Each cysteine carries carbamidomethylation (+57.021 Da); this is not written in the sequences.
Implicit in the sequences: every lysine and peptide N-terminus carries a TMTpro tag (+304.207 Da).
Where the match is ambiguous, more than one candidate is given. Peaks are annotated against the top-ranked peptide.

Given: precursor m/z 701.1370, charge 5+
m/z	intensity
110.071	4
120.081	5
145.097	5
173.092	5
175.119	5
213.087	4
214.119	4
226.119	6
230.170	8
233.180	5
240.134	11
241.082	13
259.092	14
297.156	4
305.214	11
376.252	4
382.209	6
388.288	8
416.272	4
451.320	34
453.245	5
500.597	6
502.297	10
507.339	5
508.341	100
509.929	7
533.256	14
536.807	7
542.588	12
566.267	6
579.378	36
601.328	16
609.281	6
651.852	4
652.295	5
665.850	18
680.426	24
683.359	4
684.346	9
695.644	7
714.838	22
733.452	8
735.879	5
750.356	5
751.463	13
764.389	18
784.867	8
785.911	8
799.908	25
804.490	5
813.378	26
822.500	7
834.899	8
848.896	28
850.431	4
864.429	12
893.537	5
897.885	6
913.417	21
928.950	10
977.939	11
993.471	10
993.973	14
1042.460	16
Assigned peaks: {"451.320": "y1 +K", "508.341": "y2 +G", "579.378": "y3 +A", "680.426": "y4 +T", "751.463": "y5 +A", "822.500": "y6 +A", "893.537": "y7 +A", "376.252": "b1 +A", "416.272": "b5++", "502.297": "b7++ +GD", "714.838": "b10++ +S(+79.97)EE", "750.356": "b11++ +A", "897.885": "b14++ +S(+79.97)GA", "733.452": "y5-H2O", "804.490": "y6-H2O", "993.471": "y18-NH3++", "536.807": "b8-H3PO4++", "601.328": "b9-H3PO4++", "665.850": "b10-H3PO4++", "784.867": "b12-H3PO4++", "813.378": "b13-H3PO4++", "848.896": "b14-H3PO4++", "913.417": "b15-H3PO4++", "977.939": "b16-H3PO4++", "1042.460": "b17-H3PO4++", "145.097": "int AT-CO", "173.092": "int AT", "214.119": "int AAA", "241.082": "int EE-H2O", "259.092": "int EE", "305.214": "tag ion", "993.973": "y18-NH3++ isotope"}
Best match: AISVRGDS(+79.97)EEAS(+79.97)GAEEEVGTVAAAATAGK 95%
Calculated monoisotopic mass: 3500.6570 Da
Error: -2.4 ppm
Matched intensity: 67%
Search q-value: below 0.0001
Protein: Sal-like protein 2 (SALL2, Q9Y467)
Protein positions: 795-823
Measured neutral mass: 3500.649 Da

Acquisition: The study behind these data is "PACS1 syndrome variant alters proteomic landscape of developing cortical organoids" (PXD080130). The sample is from Homo sapiens. Conditions of this sample: material: cortical organoids. Proteolytic enzyme: trypsin. Setup: Orbitrap Fusion Lumos, HCD.